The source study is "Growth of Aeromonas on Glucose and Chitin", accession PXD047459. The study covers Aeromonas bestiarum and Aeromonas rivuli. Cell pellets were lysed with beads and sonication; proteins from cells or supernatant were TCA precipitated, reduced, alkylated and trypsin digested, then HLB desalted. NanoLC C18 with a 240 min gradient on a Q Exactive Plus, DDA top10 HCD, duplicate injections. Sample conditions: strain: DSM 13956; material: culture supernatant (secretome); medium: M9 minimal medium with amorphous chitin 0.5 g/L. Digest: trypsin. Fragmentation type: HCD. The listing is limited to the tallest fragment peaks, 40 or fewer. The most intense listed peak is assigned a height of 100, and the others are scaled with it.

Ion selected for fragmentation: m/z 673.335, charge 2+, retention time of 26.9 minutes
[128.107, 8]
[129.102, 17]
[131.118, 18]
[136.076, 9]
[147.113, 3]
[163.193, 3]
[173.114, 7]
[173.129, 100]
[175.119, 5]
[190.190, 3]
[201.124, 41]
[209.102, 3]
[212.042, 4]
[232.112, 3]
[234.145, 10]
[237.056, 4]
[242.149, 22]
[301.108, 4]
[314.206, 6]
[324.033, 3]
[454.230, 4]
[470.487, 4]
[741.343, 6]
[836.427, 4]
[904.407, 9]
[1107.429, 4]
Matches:
1) TVLQYGTEGYSK (prob. 99%)
Chemical formula: C60H92N14O21 | Theoretical neutral mass: 1344.6561 Da | Cleavages seen: 7 of 11 | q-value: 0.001 | Stretches of unproven order: T1-V2, G6-E8, G9-Y10
Fragment assignments:
- 173.129: a2
- 201.124: b2
- 242.149: LQ internal
- 129.102: y1-H2O
- 234.145: y2
- 136.076: imm. Y
- 904.407: y8
- 741.343: y7
- 314.206: b3
- 454.230: y4
- 147.113: y1